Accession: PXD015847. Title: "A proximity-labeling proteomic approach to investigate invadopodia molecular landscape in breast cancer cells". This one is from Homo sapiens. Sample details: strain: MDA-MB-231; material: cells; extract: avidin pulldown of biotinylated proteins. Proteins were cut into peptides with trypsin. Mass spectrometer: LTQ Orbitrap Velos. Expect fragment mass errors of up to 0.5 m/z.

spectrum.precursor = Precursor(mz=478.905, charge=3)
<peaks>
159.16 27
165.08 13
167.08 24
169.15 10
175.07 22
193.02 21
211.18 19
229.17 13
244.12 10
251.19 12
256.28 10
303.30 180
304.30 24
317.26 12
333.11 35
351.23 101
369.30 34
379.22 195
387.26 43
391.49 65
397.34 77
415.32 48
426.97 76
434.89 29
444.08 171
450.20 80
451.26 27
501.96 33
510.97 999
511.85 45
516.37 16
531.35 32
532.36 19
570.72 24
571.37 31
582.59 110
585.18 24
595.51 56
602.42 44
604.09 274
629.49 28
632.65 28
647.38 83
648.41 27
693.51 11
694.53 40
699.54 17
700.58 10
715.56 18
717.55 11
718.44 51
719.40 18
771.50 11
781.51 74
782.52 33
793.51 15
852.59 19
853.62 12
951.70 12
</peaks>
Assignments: y1 (175.07) | y2 (303.30) | y4 (531.35) | y5 (694.53) | y6 (781.51) | y6^2 (391.49) | y7^2 (426.97) | y9^2 (510.97) | y10^2 (604.09) | b3 (415.32) | b8-H2O^2 (444.08) | a3 (387.26) | imm W (159.16) | y6+i (782.52)
Putative peptide: [Acetyl]-EGWAPASYIDKR (0.80)